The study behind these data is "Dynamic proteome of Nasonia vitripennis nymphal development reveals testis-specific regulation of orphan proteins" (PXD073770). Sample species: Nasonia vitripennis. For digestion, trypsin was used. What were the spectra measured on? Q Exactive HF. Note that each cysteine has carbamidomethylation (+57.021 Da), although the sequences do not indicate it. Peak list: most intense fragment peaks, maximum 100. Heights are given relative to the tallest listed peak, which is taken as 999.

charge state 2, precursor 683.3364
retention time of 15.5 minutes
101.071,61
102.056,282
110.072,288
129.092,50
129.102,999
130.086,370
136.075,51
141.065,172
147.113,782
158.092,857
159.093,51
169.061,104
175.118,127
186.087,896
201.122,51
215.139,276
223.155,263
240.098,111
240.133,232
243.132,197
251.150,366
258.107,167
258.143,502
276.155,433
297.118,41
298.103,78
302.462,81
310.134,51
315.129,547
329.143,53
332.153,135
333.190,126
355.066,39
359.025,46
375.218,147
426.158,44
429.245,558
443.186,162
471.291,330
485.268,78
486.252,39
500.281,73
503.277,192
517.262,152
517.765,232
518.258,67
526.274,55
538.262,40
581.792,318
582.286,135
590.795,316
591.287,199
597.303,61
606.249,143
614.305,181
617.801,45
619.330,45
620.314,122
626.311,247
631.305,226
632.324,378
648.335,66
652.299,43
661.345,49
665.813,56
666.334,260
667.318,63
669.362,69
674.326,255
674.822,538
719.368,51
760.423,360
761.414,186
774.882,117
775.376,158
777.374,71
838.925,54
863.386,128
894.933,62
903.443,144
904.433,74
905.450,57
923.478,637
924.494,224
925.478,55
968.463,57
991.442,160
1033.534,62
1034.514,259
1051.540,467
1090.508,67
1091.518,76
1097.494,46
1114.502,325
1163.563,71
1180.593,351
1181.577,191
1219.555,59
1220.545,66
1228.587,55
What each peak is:
mz,ion
147.113,y1
276.155,y2
375.218,y3
503.277,y4
632.324,y5
760.423,y6
923.478,y7
1051.540,y8
526.274,y8++
1180.593,y9
590.795,y9++
626.311,y10++
186.087,b2
315.129,b3
443.186,b4
606.249,b5
863.386,b7
991.442,b8
1090.508,b9
1219.555,b10
129.102,y1-H2O
130.086,y1-NH3
258.143,y2-H2O
485.268,y4-H2O
486.252,y4-NH3
614.305,y5-H2O
1033.534,y8-H2O
1034.514,y8-NH3
517.262,y8-H2O++
517.765,y8-NH3++
1163.563,y9-NH3
581.792,y9-H2O++
582.286,y9-NH3++
617.801,y10-NH3++
169.061,b2-NH3
297.118,b3-H2O
298.103,b3-NH3
426.158,b4-NH3
158.092,a2
674.326,prec-H2O++
674.822,prec-NH3++
240.098,internal-EQ-H2O
258.107,internal-EQ
329.143,internal-AEQ
101.071,immonium Q
102.056,immonium E
136.075,immonium Y
159.093,a2 13C
1091.518,b9 13C
Hits:
- NAEQYKEQVEK: very strong
Modified residues: none; Elemental formula: C58H92N16O22; Mass error: +0.8 ppm; Intensity explained: 65%; Bonds covered: 10 of 10; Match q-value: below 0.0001; Observed mass: 1364.658 Da; Order not shown by the fragments: none